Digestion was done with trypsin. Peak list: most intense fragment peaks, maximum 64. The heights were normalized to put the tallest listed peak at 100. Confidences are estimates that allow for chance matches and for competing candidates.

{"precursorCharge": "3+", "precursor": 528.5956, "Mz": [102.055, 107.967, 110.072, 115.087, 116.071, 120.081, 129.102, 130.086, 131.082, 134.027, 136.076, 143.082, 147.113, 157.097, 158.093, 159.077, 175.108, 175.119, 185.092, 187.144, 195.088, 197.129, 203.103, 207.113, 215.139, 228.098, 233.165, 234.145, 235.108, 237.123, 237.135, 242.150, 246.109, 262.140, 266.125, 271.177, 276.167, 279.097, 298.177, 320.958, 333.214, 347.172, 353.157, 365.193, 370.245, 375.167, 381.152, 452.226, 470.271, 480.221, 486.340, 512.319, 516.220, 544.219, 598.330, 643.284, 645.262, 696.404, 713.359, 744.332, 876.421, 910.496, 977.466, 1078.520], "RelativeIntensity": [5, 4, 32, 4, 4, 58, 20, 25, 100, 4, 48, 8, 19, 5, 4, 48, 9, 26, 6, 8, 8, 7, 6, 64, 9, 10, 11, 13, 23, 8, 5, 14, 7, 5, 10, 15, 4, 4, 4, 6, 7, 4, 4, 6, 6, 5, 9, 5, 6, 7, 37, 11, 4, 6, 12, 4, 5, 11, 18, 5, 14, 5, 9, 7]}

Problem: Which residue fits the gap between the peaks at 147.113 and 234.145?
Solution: The two peaks differ by 87.032; this matches serine (S), residue mass 87.032.

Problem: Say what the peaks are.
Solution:
110.072 Imm-H
120.081 Imm-F
129.102 y1-H2O
130.086 y1-NH3
131.082 a2
136.076 Imm-Y
147.113 y1
159.077 b2
175.108 TT-CO internal
185.092 TT-H2O internal
187.144 LT-CO internal
195.088 GH internal
197.129 LT-H2O internal
203.103 TT internal
207.113 SF-CO internal
215.139 LT internal
228.098 b3-H2O
234.145 y2
235.108 SF internal
237.135 HV internal
246.109 b3
266.125 AGH internal
279.097 YD internal
333.214 y3
365.193 AGHV internal
375.167 b4-H2O
381.152 DAGH internal
470.271 y4
598.330 y6
713.359 y7
876.421 y8
977.466 y9
1078.520 y10

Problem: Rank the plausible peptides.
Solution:
1) SASFLTTYDAGHVSK, probability 99%

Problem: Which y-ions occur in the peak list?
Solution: y1, y2, y3, y4, y6, y7, y8, y9 and y10.